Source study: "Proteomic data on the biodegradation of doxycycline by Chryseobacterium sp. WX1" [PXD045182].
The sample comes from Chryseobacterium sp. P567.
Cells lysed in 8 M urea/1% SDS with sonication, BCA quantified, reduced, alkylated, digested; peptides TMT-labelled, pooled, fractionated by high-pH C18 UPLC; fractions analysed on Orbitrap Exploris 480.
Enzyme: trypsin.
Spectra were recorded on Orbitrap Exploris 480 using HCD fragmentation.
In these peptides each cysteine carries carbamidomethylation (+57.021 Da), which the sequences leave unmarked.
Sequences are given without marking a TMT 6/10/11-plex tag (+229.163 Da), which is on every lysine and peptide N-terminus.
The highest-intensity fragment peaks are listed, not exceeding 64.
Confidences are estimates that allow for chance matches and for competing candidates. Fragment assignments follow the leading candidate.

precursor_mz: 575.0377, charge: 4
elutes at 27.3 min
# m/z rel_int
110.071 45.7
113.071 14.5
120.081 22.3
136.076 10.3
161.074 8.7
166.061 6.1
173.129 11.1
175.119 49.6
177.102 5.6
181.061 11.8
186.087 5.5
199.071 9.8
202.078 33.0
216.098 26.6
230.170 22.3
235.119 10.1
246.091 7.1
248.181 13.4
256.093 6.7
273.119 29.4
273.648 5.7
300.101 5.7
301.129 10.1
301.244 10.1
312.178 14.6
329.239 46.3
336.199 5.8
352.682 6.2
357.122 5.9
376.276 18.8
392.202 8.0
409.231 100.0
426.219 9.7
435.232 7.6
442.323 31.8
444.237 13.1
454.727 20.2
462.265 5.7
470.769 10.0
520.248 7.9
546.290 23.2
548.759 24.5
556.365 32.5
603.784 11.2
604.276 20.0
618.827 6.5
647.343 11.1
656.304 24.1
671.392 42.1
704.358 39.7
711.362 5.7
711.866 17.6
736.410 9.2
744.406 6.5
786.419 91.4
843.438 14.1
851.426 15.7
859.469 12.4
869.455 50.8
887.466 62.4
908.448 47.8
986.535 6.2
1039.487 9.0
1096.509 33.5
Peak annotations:
- 175.119: y1
- 312.178: y2
- 409.231: y3
- 546.290: y4
- 273.648: y4(2+)
- 647.343: y5
- 704.358: y6
- 352.682: y6(2+)
- 851.426: y7
- 426.219: y7(2+)
- 908.448: y8
- 454.727: y8(2+)
- 1039.487: y9
- 520.248: y9(2+)
- 1096.509: y10
- 548.759: y10(2+)
- 656.304: y12(2+)
- 329.239: b1
- 442.323: b2
- 556.365: b3
- 671.392: b4
- 786.419: b5
- 887.466: b6
- 986.535: b7
- 392.202: y3-NH3
- 603.784: y11-H2O(2+)
- 604.276: y11-NH3(2+)
- 869.455: b6-H2O
- 301.244: a1
- 859.469: a6
- 186.087: internal QG
- 216.098: internal SQ
- 235.119: internal HP
- 246.091: internal GMG
- 273.119: internal SQG
- 110.071: immonium H
- 120.081: immonium F
- 230.170: whole tag
Ranking:
* VLNDDTVSQGMGFGTHPHR (99%)
PTMs: only the fixed ones | Calculated monoisotopic mass: 2296.1222 Da | Precursor mass error: -0.2 ppm | Matched intensity: 79% | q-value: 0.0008